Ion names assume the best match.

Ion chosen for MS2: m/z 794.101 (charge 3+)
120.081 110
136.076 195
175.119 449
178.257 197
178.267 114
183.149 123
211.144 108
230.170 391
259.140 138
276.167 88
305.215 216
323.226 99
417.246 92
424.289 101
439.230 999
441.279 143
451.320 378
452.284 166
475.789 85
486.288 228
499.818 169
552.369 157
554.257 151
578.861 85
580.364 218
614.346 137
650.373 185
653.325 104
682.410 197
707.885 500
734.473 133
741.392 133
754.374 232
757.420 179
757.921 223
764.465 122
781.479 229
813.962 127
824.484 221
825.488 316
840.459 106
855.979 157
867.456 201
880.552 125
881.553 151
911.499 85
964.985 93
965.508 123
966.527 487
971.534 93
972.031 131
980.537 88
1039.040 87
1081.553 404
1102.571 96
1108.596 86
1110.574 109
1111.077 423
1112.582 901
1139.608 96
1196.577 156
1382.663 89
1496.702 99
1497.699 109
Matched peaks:
m/z 175.119: y1 +R
m/z 276.167: y2 +T
m/z 439.230: y3 +Y
m/z 554.257: y4 +D
m/z 653.325: y5 +V
m/z 754.374: y6 +T
m/z 867.456: y7 +L
m/z 966.527: y8 +V
m/z 1081.553: y9 +D
m/z 1196.577: y10 +D
m/z 1382.663: y11 +W
m/z 1496.702: y12 +N
m/z 452.284: b1 +(+304.21)-F
m/z 499.818: b3++ +K(+304.21)N
m/z 650.373: b5++ +WD
m/z 707.885: b6++ +D
m/z 757.420: b7++ +V
m/z 813.962: b8++ +L
m/z 971.534: b11++ +TVD
m/z 259.140: y2-NH3
m/z 855.979: b9-NH3++
m/z 424.289: a1
m/z 120.081: Imm-F
m/z 136.076: Imm-Y
m/z 305.215: intact tag
m/z 757.921: b7++ M+1
m/z 972.031: b11++ M+1
m/z 1497.699: y12 M+1
Suggested sequence: (+304.21)-FK(+304.21)NWDDVLTVDYTR, 99%
PTMs: a TMTpro tag on the N-terminus and a TMTpro tag on K2
Molecular formula: C97[13C]14H168N22[15N]4O31
Calculated mass: 2379.2720 Da
Taxon: Mus musculus

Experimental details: Species of origin: Mus musculus. Conditions of this sample: material: heart. The peptides come from proteins digested with trypsin. Fragmentation by HCD; spectra measured on Orbitrap Fusion Lumos.